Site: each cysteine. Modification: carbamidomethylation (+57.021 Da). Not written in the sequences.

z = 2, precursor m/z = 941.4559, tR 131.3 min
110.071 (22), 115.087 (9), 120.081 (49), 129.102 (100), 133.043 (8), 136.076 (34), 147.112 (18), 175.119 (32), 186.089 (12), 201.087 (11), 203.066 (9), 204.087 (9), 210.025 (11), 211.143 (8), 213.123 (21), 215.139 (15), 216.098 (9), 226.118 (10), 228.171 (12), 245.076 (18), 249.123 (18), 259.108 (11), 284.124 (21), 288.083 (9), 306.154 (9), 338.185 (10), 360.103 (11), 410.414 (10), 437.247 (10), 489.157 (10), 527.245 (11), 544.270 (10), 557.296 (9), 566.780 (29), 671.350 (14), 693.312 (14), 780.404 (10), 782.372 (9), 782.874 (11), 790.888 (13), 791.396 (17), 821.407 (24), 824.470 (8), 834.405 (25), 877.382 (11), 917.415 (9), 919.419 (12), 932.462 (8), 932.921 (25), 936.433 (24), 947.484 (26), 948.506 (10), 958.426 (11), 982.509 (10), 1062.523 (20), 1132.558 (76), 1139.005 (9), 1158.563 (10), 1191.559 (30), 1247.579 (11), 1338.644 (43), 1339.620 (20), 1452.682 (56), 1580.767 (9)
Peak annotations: y1 at 175.119; y2 at 338.185; y3 at 437.247; y5 at 671.350; y6 at 834.405; y7 at 947.484; y8 at 1062.523; y9 at 1191.559; y10 at 1338.644; y11 at 1452.682; y12 at 1580.767; y12^2+ at 790.888; b2 at 203.066; b5 at 544.270; y12-NH3^2+ at 782.372; b3-H2O at 284.124; b5-NH3 at 527.245; b8-H2O at 917.415; precursor-H2O^2+ at 932.462; Imm-F at 120.081; Imm-Y at 136.076; y12-NH3^2+ isotope at 782.874; y12^2+ isotope at 791.396
Candidate sequences:
  DSVKNFEDIYSFVYR (confidence 99%)
Molecular formula: C87H124N20O27
Mass error: +1.5 ppm
Matched intensity: 41%
Backbone bonds with an ion: 12 of 14
Precursor neutral mass: 1880.897 Da
Residues whose order the peaks leave open: D1-S2, S11-F12

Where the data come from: Species of origin: Dreissena rostriformis bugensis. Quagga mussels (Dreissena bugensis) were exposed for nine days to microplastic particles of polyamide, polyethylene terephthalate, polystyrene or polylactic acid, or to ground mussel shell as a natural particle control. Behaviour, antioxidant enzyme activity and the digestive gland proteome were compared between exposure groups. Experimental condition: material: digestive gland. For digestion, trypsin was used. Which instrument? Q Exactive HF-X.